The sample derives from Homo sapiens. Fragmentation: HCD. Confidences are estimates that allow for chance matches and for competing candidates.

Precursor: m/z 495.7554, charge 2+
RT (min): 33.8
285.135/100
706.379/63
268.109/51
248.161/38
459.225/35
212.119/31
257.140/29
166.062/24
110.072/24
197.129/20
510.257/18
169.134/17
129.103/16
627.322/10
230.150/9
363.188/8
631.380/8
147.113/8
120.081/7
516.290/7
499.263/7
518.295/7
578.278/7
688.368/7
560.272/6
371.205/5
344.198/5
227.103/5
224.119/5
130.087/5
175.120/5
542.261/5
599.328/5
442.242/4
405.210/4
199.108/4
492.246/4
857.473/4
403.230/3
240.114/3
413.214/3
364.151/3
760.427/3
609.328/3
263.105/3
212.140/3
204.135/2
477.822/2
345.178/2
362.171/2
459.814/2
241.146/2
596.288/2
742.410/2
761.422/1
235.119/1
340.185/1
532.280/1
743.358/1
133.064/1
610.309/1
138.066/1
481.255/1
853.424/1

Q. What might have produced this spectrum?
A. FHPVFDTK
Chance of being right: 99%
Runners-up: none in contention

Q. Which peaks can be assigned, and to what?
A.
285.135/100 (b(2))
706.379/63 (y(6))
268.109/51 (?)
248.161/38 (y(2))
459.225/35 (internal-PVFD)
212.119/31 (?)
257.140/29 (a(2))
166.062/24 (?)
110.072/24 (immonium H)
197.129/20 (internal-PV)
510.257/18 (y(4))
169.134/17 (internal-PV-CO)
129.103/16 (y(1)-H2O)
627.322/10 (?)
230.150/9 (y(2)-H2O)
363.188/8 (y(3))
631.380/8 (?)
147.113/8 (y(1))
120.081/7 (immonium F)
516.290/7 (?)
499.263/7 (?)
518.295/7 (?)
578.278/7 (?)
688.368/7 (y(6)-H2O)
560.272/6 (internal-PVFDT)
371.205/5 (?)
344.198/5 (internal-PVF)
227.103/5 (?)
224.119/5 (?)
130.087/5 (y(1)-NH3)
175.120/5 (?)
542.261/5 (?)
599.328/5 (?)
442.242/4 (?)
405.210/4 (?)
199.108/4 (?)
492.246/4 (y(4)-H2O)
857.473/4 (?)
403.230/3 (?)
240.114/3 (?)
413.214/3 (y(7)-H2O²⁺)
364.151/3 (internal-FDT)
760.427/3 (?)
609.328/3 (y(5))
263.105/3 (internal-FD)
212.140/3 (?)
204.135/2 (?)
477.822/2 (?)
345.178/2 (y(3)-H2O)
362.171/2 (internal-VFD)
459.814/2 (?)
241.146/2 (?)
596.288/2 (?)
742.410/2 (?)
761.422/1 (?)
235.119/1 (internal-HP)
340.185/1 (?)
532.280/1 (?)
743.358/1 (b(6))
133.064/1 (?)
610.309/1 (b(5)-H2O)
138.066/1 (?)
481.255/1 (b(4))
853.424/1 (?)

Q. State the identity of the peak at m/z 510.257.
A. m/z 510.257 is assigned as y(4), that is, the last 4 residues (FDTK), charge 1+.

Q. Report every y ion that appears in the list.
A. y1, y2, y3, y4, y5 and y6.